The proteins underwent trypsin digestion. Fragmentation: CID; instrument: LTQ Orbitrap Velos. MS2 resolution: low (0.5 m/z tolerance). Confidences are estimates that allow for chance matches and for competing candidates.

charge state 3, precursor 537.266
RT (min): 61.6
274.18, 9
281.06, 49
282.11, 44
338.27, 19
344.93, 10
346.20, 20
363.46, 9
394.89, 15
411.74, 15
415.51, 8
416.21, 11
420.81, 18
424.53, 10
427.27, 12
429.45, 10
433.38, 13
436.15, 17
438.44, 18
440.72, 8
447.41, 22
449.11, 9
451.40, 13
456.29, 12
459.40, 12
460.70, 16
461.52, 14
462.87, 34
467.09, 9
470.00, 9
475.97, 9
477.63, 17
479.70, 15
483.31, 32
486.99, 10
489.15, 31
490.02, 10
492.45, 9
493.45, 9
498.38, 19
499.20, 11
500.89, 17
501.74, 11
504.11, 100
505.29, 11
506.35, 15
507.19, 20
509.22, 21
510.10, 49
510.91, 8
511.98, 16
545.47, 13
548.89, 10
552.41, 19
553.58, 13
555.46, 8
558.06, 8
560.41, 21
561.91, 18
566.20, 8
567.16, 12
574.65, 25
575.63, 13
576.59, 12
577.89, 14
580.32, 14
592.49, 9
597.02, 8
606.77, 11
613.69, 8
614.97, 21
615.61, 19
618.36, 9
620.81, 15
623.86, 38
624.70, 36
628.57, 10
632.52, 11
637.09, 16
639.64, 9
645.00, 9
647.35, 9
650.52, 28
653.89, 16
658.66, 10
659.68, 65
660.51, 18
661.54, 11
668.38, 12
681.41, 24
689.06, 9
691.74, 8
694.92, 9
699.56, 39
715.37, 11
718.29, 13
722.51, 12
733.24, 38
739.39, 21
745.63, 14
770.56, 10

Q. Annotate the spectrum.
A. y2 +YR = 338.27, y3 +L = 451.40, y4 +T = 552.41, y5 +M[+15.9949] = 699.56, y6 +A = 770.56, b6 = 668.38, b7 +A = 739.39, b12(2+) = 637.09

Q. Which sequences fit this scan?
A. MHTNALATAM[+15.9949]TLYR
Confidence in the match: high, 99%

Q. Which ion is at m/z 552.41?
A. The signal at m/z 552.41 corresponds to y4, namely the last 4 residues (TLYR), charge 1+.

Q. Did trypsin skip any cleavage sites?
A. None present.

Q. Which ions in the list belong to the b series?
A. b6, b7 and b12.